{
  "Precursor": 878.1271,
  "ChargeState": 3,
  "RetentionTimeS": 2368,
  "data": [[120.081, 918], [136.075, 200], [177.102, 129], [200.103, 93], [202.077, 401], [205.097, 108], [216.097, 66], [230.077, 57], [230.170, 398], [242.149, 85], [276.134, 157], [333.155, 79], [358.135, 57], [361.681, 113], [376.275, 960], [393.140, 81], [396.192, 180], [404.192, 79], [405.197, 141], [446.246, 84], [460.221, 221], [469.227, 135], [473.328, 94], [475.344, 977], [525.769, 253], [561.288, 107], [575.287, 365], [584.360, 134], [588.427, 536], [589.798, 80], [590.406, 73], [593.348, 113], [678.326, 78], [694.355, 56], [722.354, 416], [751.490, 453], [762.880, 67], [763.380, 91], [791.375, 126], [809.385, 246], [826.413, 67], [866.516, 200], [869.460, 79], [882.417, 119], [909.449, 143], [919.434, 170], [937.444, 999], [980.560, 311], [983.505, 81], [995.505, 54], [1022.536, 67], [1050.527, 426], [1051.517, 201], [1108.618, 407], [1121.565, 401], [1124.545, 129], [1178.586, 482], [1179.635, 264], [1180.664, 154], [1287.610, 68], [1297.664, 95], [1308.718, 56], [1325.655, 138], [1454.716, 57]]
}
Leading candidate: [+229.1629]-SEEFSQLAGFQAGANDYIVK[+229.1629], probability 0.99
Modified residues: a TMT 6/10/11-plex tag on the N-terminus and a TMT 6/10/11-plex tag on K20
Matched intensity: 75%
Cleavages seen: 16 of 19
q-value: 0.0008
Precursor neutral mass: 2631.359 Da
Residues the ladder does not order: S1-E2, Q11-A12, G13-A14
Peak annotations:
y1	376.275
y2	475.344
y3	588.427
y4	751.490
y5	866.516
y6	980.560
y8	1108.618
b2	446.246
b3	575.287
b4	722.354
b5	809.385
b6	937.444
b7	1050.527
b8	1121.565
b9	1178.586
b10	1325.655
b5-H2O	791.375
b6-H2O	919.434
a4	694.355
a6	909.449
a7	1022.536
a10	1297.664
int. GF-CO	177.102
int. QA	200.103
int. GF	205.097
int. SQ	216.097
int. ND	230.077
int. QL	242.149
int. FQ	276.134
int. GFQ	333.155
int. GAND	358.135
int. NDY	393.140
int. AGFQ	404.192
imm(F)	120.081
imm(Y)	136.075
tag ion	230.170

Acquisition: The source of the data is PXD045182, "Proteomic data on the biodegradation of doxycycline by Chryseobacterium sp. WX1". Sample origin: Chryseobacterium sp. P567. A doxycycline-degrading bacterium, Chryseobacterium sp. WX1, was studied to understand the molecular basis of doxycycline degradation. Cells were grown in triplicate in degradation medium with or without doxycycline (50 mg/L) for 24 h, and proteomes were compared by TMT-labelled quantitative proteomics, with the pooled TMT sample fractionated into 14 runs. Sample conditions: strain: WX1; material: cells; time: 24 h; medium: doxycycline degradation medium. For digestion, trypsin was used. MS instrument: Orbitrap Exploris 480 | fragmentation: HCD.